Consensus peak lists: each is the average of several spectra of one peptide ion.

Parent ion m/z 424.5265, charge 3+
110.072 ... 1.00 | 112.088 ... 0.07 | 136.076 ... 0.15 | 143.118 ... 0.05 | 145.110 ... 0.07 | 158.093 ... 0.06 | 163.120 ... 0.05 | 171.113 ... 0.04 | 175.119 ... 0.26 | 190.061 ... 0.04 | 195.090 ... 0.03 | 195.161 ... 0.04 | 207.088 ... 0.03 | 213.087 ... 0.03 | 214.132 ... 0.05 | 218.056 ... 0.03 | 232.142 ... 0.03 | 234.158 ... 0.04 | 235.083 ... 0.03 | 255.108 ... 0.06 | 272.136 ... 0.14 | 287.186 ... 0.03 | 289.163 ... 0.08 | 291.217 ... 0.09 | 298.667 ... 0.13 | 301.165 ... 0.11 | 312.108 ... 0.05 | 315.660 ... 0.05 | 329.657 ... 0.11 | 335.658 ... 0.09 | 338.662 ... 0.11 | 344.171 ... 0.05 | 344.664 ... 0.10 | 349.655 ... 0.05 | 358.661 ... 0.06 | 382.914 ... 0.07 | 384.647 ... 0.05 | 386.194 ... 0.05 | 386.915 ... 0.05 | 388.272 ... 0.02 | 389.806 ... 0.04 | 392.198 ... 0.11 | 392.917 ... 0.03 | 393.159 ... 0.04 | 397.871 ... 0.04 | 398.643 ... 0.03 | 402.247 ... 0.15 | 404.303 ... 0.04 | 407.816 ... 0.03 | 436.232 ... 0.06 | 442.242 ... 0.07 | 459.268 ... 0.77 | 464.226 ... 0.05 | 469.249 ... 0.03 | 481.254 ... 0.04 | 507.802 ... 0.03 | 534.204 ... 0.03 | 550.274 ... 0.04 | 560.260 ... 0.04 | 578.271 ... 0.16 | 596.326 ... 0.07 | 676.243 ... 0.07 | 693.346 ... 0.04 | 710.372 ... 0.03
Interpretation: [iTRAQ4plex]-SS[Phospho]YNHGLNR, possible / [iTRAQ4plex]-S[Phospho]SYNHGLNR, possible
The fragments leave the site open.
Species: Mus musculus
Assignments, taking the likeliest candidate: 110.072 (imm(H)) | 112.088 (imm(R-NH3)) | 136.076 (imm(Y)) | 143.118 (internal GL-CO) | 145.110 (tag ion) | 158.093 (y1-NH3) | 171.113 (internal GL) | 175.119 (y1) | 195.090 (internal HG) | 232.142 (b1) | 272.136 (y2-NH3) | 289.163 (y2) | 298.667 (y5^2) | 301.165 (b2-H3PO4) | 398.643 (b5-NH3^2) | 402.247 (y3) | 442.242 (y4-NH3) | 459.268 (y4) | 464.226 (b3-H3PO4) | 534.204 (a3) | 578.271 (b4-H3PO4) | 596.326 (y5) | 676.243 (b4) | 693.346 (y6-NH3) | 710.372 (y6)

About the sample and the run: Source organism: Mus musculus. MS/MS fragmentation: HCD.